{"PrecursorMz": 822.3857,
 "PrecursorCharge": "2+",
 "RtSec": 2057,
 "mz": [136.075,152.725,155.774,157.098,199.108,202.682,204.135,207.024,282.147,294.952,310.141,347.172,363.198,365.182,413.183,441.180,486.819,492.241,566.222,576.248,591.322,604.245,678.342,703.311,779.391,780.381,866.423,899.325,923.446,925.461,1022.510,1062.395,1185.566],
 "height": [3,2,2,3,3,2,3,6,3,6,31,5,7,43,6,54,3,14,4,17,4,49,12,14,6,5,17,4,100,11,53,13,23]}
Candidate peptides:
1. EPTMYVGSTSVQ[Deamidated]TSR, probability 0.99
PTMs: deamidation on Q12
Elemental formula: C68H110N18O27S
Error: +3.6 ppm
Matched intensity: 74%
Organism: Homo sapiens
Observed mass: 1642.757 Da
Ions assigned:
136.075  imm Y
157.098  int VG
199.108  a2
310.141  b3-H2O
363.198  y3
441.180  b4-H2O
492.241  y4
604.245  b5-H2O
678.342  y6
703.311  b6-H2O
779.391  y7
866.423  y8
923.446  y9
1022.510  y10
1185.566  y11

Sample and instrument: The sample originates from Homo sapiens. Protease used: trypsin. Acquired with HCD fragmentation.